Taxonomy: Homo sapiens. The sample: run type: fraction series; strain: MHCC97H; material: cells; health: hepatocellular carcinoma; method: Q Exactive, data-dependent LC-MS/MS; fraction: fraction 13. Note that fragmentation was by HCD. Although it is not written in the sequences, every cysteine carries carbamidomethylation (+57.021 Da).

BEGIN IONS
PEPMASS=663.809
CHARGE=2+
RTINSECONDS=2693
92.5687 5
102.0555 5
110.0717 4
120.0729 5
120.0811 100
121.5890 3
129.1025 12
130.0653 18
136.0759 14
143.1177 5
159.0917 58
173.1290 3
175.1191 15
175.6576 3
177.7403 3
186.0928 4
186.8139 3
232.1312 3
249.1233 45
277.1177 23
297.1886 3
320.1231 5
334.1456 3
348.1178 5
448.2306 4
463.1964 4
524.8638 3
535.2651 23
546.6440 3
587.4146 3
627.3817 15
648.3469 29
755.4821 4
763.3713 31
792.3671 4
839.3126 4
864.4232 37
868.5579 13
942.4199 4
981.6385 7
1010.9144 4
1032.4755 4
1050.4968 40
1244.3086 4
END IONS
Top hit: FEWTDLSSWR, probability 99%
Molecular formula: C62H83N15O18 | Monoisotopic mass: 1325.6041 Da | Matched intensity: 72% | Taxon: Homo sapiens | Observed mass: 1325.603 Da
Explained peaks: 120.08 (imm F) | 159.09 (imm W) | 249.12 (a2) | 1050.50 (y8) | 864.42 (y7) | 763.37 (y6) | 648.35 (y5) | 277.12 (b2) | 535.27 (y4) | 175.12 (y1) | 102.06 (imm E) | 792.37 (b6) | 448.23 (y3) | 1032.48 (y8-H2O) | 463.20 (b3)